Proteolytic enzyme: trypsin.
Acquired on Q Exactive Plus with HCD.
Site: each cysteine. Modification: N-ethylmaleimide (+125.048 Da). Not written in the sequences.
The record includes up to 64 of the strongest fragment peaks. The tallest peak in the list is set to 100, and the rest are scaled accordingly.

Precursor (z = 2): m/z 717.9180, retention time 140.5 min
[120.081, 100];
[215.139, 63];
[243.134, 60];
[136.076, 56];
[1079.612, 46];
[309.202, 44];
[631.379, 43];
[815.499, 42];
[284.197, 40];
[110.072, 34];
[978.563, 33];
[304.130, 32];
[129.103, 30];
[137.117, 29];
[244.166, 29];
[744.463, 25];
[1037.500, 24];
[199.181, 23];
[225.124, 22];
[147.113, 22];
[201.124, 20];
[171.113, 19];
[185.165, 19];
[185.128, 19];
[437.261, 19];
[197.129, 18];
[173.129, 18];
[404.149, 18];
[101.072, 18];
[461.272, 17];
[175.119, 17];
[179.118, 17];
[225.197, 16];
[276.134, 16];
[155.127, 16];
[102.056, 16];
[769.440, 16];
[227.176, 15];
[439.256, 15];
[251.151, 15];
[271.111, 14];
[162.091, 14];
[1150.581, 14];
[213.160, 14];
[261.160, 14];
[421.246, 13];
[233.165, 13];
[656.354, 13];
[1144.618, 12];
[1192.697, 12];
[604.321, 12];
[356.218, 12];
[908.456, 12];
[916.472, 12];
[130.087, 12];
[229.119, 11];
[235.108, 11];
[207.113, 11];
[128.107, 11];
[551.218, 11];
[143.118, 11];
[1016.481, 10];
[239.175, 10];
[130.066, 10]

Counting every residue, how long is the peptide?
14 amino acid residues.

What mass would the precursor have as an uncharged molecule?
Applying (m/z − 1.00728) × 2 yields 1433.821 Da.

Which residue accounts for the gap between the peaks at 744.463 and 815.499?
A gap of 71.036 fits alanine (A), residue mass 71.037.

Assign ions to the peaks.
102.06 -> a1, 129.10 -> y1-18, 130.09 -> y1-17, 136.08 -> imm Y, 147.11 -> y1, 215.14 -> a2, 225.12 -> b2-18, 243.13 -> b2, 284.20 -> internal LGI, 356.22 -> b3, 439.26 -> b4-18, 461.27 -> y5, 631.38 -> y7, 744.46 -> y8, 815.50 -> y9, 978.56 -> y10, 1079.61 -> y11, 1192.70 -> y12

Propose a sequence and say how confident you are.
ELITYALGIGASVK [secure]